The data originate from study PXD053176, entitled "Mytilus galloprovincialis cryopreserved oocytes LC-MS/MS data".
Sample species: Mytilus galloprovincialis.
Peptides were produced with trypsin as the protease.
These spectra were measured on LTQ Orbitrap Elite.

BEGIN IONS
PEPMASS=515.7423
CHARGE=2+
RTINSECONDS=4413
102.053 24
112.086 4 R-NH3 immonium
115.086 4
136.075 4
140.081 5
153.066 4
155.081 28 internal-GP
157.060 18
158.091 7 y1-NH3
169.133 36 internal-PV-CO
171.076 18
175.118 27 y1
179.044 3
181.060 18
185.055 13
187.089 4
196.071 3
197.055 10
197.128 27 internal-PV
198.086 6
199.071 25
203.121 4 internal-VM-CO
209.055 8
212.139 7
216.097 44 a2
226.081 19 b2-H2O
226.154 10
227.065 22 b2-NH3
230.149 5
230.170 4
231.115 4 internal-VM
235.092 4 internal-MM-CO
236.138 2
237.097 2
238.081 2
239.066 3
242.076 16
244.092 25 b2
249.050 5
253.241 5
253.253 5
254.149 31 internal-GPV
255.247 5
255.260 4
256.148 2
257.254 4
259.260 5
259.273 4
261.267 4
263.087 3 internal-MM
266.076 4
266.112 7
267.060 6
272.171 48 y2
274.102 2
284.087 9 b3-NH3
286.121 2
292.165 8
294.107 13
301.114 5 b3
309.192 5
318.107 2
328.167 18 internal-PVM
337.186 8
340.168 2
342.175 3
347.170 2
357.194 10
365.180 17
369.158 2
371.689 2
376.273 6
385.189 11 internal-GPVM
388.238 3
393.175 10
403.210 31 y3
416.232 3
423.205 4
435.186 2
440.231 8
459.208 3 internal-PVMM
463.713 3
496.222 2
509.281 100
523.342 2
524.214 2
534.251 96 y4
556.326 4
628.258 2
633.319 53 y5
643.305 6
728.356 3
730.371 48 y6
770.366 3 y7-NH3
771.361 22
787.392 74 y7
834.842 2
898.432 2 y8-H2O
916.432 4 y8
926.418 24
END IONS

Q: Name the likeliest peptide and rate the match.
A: NEGPVMMPR
P(correct): 99%

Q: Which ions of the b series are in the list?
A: b2 and b3.

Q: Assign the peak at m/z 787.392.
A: Peak at m/z 787.392, assigned y7: the last 7 residues (GPVMMPR), charge 1+.

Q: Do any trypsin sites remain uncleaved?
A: The peptide contains none.

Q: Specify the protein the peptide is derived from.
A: Uncharacterized protein (MGAL_10B021717, A0A8B6FP69), residues 124 to 132.